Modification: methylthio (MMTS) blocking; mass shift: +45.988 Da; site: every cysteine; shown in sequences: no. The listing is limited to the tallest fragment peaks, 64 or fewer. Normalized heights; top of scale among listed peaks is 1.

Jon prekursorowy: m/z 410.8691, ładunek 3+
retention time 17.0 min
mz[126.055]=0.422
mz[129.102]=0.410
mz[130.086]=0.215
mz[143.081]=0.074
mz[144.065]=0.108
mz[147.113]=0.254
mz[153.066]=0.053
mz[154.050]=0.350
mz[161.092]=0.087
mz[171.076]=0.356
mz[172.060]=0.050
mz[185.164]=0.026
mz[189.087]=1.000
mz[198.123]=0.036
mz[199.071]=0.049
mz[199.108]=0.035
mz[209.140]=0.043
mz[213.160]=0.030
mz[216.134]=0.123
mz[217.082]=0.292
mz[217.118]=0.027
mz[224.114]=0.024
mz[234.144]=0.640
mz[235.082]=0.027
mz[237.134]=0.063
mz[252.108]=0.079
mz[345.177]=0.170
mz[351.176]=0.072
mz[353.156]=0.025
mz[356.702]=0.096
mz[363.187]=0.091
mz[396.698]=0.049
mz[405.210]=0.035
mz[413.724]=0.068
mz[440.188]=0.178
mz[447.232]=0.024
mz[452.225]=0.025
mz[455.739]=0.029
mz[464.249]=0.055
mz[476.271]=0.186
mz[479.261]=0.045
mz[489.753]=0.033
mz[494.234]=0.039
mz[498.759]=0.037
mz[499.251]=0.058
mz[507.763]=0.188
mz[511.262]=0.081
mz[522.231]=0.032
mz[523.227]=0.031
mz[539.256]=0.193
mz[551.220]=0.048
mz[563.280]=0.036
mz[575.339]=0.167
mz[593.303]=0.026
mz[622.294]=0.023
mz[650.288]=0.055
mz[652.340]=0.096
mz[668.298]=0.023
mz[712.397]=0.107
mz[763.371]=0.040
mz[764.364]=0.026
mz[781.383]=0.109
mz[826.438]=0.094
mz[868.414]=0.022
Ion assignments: 147.113 -> y1 +K, 234.144 -> y2 +S, 363.187 -> y3 +E, 476.271 -> y4 +I, 575.339 -> y5 +V, 712.397 -> y6 +H, 356.702 -> y6^2, 826.438 -> y7 +N, 413.724 -> y7^2, 464.249 -> y8^2 +T, 507.763 -> y9^2 +S, 217.082 -> b2 +SE, 868.414 -> b8, 129.102 -> y1-H2O, 130.086 -> y1-NH3, 216.134 -> y2-H2O, 217.118 -> y2-NH3, 345.177 -> y3-H2O, 405.210 -> y7-NH3^2, 455.739 -> y8-NH3^2, 498.759 -> y9-H2O^2, 499.251 -> y9-NH3^2, 563.280 -> y10-H2O^2, 199.071 -> b2-H2O, 189.087 -> a2, 185.164 -> int. VI-CO, 209.140 -> int. HV-CO, 213.160 -> int. VI, 224.114 -> int. NH-CO, 237.134 -> int. HV, 252.108 -> int. NH, 351.176 -> int. NHV, 353.156 -> int. TNH, 440.188 -> int. STNH, 452.225 -> int. TNHV, 479.261 -> int. HVIE
Match: SESTNHVIESK
Match confidence: very high
Other contenders: none close
Chemical formula: C50H83N15O21
Calculated monoisotopic mass: 1229.5888 Da
Matched intensity: 67%
Cleavages seen: 9 of 10
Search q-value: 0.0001
Protein match: TATA element modulatory factor 1 TATA binding domain-containing protein (AXG93_3017s1040, A0A176WHG9)
Residues: 280-290
Organism: Marchantia polymorpha
Residues the ladder does not order: S1-E2

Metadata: Organism: Marchantia polymorpha. The sample was digested using trypsin. Tandem mass spectra were obtained on Orbitrap Exploris 480 by means of HCD fragmentation.